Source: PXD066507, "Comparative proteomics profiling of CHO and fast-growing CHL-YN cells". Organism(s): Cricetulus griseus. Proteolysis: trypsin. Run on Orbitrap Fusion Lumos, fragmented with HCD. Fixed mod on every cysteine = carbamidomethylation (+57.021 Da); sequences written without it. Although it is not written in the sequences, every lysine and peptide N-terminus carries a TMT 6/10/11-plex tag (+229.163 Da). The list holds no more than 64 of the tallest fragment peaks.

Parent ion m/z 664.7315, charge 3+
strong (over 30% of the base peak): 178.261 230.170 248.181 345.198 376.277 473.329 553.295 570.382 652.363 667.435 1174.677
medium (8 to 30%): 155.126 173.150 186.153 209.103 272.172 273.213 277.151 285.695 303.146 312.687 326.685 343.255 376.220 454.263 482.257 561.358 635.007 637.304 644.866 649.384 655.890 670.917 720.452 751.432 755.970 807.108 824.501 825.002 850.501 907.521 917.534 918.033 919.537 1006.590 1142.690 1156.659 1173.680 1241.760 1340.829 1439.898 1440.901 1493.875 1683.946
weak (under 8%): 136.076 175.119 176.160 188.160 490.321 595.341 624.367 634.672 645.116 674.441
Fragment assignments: 376.277 (y1 +K); 473.329 (y2 +P); 570.382 (y3 +P); 285.695 (y3++); 667.435 (y4 +P); 1142.690 (y8); 1241.760 (y9 +V); 1340.829 (y10 +V); 670.917 (y10++); 1439.898 (y11 +V); 720.452 (y11++); 755.970 (y12++ +A); 824.501 (y13++ +H); 345.198 (b1 +D); 482.257 (b2 +H); 553.295 (b3 +A); 277.151 (b3++); 652.363 (b4 +V); 326.685 (b4++); 751.432 (b5 +V); 376.220 (b5++); 850.501 (b6 +V); 907.521 (b7 +G); 454.263 (b7++); 1006.590 (b8 +V); 624.367 (a4); 209.103 (int(HA)); 136.076 (immonium Y); 230.170 (whole tag); 825.002 (y13++ 13C); 1440.901 (y11 13C)
Peptide candidates: {"DHAVVVGVYRPPPK": 0.99}
PTMs: only the fixed ones
Calculated mass: 1991.1722 Da
Mass error: +0.2 ppm
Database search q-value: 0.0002
Observed mass: 1991.173 Da
Stretches of unproven order: Y9-R10